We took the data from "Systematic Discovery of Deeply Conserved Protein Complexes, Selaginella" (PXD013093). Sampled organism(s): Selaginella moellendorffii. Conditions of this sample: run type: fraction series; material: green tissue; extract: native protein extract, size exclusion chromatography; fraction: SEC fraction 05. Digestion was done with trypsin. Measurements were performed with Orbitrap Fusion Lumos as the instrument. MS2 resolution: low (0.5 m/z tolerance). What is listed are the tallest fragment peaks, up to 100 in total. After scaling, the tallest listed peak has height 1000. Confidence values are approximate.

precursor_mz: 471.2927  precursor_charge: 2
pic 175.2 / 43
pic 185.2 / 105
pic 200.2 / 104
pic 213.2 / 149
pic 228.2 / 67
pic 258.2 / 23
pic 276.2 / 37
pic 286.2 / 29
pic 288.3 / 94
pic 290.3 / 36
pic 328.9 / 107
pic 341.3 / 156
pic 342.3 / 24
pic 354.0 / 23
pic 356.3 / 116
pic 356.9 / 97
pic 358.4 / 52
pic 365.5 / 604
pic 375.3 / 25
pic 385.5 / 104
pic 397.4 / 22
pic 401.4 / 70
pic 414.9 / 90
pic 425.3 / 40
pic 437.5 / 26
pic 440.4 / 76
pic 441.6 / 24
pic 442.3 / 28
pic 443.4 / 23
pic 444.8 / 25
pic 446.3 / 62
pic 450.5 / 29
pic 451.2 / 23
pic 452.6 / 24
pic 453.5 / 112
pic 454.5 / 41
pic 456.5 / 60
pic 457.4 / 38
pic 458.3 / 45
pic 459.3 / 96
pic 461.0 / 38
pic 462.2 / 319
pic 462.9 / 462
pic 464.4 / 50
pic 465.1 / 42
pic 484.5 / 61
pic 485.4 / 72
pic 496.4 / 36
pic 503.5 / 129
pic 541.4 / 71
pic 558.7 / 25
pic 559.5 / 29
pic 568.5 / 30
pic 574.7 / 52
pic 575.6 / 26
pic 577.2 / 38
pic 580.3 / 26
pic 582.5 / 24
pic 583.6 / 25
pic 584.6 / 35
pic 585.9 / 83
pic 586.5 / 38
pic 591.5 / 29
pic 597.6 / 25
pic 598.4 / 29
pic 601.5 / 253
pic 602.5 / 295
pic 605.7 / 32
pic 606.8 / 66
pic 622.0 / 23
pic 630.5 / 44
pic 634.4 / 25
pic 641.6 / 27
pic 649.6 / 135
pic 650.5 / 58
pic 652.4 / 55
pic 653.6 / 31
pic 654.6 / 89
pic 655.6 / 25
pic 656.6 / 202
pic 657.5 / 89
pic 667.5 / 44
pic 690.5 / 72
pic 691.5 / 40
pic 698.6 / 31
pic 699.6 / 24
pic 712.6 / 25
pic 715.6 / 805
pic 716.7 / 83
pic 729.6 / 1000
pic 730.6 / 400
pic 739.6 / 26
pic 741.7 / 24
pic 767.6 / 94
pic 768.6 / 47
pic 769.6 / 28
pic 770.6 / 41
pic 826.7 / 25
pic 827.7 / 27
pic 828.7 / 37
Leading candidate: LVQEALLR (good)
Theoretical neutral mass: 940.5706 Da; Error: +0.3 ppm; Intensity explained: 40%; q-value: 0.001; Precursor neutral mass: 940.571 Da; Order not shown by the fragments: E4-A5
Peak assignments: y6 = 729.6; y6^2 = 365.5; y6 isotope = 730.6; precursor-18^2 = 462.2; y5 = 601.5; b3 = 341.3; b2 = 213.2; a2 = 185.2; y2 = 288.3; b7 = 767.6; y7^2 = 414.9; b6 = 654.6; b5 = 541.4; y3 = 401.4; b7 isotope = 768.6; y1 = 175.2; b6 isotope = 655.6